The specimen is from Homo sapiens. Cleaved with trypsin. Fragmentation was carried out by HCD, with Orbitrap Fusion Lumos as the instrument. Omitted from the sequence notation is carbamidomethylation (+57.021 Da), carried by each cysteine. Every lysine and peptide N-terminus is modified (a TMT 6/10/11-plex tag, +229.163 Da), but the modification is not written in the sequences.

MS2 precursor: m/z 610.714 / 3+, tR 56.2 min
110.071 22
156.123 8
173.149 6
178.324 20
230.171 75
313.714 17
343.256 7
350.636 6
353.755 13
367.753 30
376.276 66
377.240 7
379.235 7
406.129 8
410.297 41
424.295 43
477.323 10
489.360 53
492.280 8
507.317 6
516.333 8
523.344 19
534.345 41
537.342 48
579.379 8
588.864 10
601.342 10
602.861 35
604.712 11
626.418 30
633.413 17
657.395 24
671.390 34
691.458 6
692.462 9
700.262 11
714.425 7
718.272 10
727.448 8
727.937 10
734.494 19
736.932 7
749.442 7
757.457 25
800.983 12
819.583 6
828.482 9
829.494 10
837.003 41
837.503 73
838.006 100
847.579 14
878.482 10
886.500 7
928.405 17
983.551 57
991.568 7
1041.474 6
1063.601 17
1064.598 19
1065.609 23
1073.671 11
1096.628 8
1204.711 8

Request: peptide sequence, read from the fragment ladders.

From precursor m/z 610.714 and charge 3+, the neutral mass comes to 1829.120 Da.

Reading from the C-terminal end, the y series starts at water plus a proton (19.018):
y1 376.276: +357.258 = K(+229.16)
y2 489.360: +113.084 = L/I
y3 626.418: +137.058 = H
y4 757.457: +131.039 = M
y5 886.500: +129.043 = E
y6 983.551: +97.051 = P
y7 1096.628: +113.077 = L/I
Going from the last y ion to the whole peptide (MH+): 733.50 = a gap consistent with F + K(+229.16), after taking off the terminal +229.16

The b series goes from the N-terminus, and its starting value is a proton (1.007):
b1 377.240: +376.233 = F with the terminal +229.16
b2 734.494: +357.254 = K(+229.16)
b3 847.579: +113.085 = L/I
b5 1073.671: +226.092 = a gap consistent with E + P
b6 1204.711: +131.040 = M
Between the last b ion and the whole peptide (MH+ - H2O): 607.41 = a gap, not read here

We match the spectrum to FKIPEMHLK, calculated mass 1829.121 Da. Note that the steps do not separate L from I.

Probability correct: 99%
Fragment matches: imm H (110.07) | intact tag (230.17) | y3^2+ (313.71) | b2^2+ (367.75) | y1 (376.28) | b1 (377.24) | y4^2+ (379.24) | b3^2+ (424.30) | y2 (489.36) | y6^2+ (492.28) | b5^2+ (537.34) | b6^2+ (602.86) | precursor-H2O^3+ (604.71) | y3 (626.42) | b7^2+ (671.39) | y8^2+ (727.45) | b8^2+ (727.94) | b2 (734.49) | y4 (757.46) | a3 (819.58) | b3 (847.58) | y5 (886.50) | y6 (983.55) | b5 (1073.67) | y7 (1096.63) | b6 (1204.71)